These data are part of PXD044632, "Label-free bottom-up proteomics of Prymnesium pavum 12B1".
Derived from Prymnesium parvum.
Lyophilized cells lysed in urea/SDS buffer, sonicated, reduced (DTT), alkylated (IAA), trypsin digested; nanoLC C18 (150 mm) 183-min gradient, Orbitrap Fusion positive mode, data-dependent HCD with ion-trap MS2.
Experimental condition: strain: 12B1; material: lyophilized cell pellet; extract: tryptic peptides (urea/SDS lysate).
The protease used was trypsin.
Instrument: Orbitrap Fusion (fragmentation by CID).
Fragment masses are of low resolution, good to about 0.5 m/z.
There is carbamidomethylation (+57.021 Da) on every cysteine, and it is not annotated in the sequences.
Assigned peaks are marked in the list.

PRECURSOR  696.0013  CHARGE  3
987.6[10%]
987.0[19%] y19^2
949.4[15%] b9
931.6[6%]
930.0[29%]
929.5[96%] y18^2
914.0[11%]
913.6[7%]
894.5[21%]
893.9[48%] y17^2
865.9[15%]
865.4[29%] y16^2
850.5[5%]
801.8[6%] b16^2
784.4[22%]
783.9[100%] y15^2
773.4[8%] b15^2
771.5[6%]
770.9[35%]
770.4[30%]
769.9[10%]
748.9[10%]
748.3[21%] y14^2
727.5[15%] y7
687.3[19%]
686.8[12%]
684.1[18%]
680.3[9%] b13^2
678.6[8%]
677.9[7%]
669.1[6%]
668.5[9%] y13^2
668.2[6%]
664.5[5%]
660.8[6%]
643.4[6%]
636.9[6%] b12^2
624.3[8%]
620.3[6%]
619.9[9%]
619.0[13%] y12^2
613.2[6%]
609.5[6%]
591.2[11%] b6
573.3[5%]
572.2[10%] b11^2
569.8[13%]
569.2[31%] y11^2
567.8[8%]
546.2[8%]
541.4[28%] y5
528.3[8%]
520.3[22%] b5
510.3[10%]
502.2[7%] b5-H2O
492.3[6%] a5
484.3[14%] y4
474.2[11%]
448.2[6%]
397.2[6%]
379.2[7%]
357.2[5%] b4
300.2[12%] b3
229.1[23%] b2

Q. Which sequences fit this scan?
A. LDAGYACVVGHESGEGPVLR
How sure: 0.99